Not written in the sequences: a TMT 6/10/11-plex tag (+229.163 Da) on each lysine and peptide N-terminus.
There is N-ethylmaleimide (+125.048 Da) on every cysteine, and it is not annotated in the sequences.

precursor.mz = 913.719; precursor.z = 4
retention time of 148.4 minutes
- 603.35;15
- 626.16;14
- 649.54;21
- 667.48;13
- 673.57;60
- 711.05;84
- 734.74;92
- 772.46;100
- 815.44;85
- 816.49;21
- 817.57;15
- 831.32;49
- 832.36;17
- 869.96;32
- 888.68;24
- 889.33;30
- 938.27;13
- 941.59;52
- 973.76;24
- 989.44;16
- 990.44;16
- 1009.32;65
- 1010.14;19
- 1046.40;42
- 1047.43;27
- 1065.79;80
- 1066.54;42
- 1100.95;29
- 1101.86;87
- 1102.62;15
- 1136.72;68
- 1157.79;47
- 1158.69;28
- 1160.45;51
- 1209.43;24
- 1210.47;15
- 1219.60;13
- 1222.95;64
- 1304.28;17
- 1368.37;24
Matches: {"VLGAHILGPGAGEMVNEAALALEYGASCEDIAR": "90%"}
Formula: C156[13C]4H256N41[15N]O51S2 | Monoisotopic mass: 3650.8276 Da | Matched intensity: 32% | Backbone bonds with an ion: 11 of 32 | Species: Mus musculus | Residues whose order the peaks leave open: V1-E17, A26-S27, E29-R33
What each peak is:
603.35 y5+
831.32 y6+
989.44 y8+
1046.40 y9+
1209.43 y10+
889.33 y16++
938.27 b17++
973.76 b18++
1009.32 b19++
1065.79 b20++
1100.95 b21++
1157.79 b22++
832.36 y6+ iso1
1047.43 y9+ iso1
1210.47 y10+ iso1

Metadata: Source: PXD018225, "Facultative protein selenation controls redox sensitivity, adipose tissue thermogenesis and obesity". The sample is from Mus musculus. Digest: trypsin. Data were collected with CID fragmentation on LTQ Orbitrap Velos. Low-resolution MS/MS; allow 0.5 m/z on fragment masses.